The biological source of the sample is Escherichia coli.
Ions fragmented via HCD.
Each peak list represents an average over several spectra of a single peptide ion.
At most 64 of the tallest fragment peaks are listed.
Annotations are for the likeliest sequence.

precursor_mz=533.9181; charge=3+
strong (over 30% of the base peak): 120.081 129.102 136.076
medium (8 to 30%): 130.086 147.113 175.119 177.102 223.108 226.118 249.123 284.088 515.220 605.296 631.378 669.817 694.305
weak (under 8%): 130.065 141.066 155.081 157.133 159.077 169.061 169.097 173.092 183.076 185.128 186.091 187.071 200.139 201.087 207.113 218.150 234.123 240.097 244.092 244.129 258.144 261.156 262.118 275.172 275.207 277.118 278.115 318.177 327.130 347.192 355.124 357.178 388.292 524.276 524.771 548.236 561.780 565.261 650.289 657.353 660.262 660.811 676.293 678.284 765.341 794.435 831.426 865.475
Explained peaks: 120.08 -> immonium F, 129.10 -> y1-H2O+, 130.09 -> y1-NH3+, 136.08 -> immonium Y, 147.11 -> y1+, 159.08 -> internal-EG-CO, 169.06 -> internal-EG-H2O, 187.07 -> internal-EG, 234.12 -> a3+, 244.13 -> y2-NH3+, 249.12 -> internal-FE-CO, 261.16 -> y2+, 262.12 -> b3+, 277.12 -> internal-FE, 318.18 -> y3+, 561.78 -> y9++, 605.30 -> y10++, 660.81 -> y11-H2O++, 669.82 -> y11++, 831.43 -> y7+
Ranking: {"GGFESYQERVEGNK": "secure, 99%"}
PTMs: none
Chemical formula: C68H102N20O25
Calculated mass: 1598.7325 Da
Share of listed intensity explained: 58%
Cleavages seen: 7 of 13
Protein: Catalase HPII (katE, P21179)
Protein's organism: Escherichia coli
Residues the ladder does not order: G1-F3, Y6-Q7, E8-E11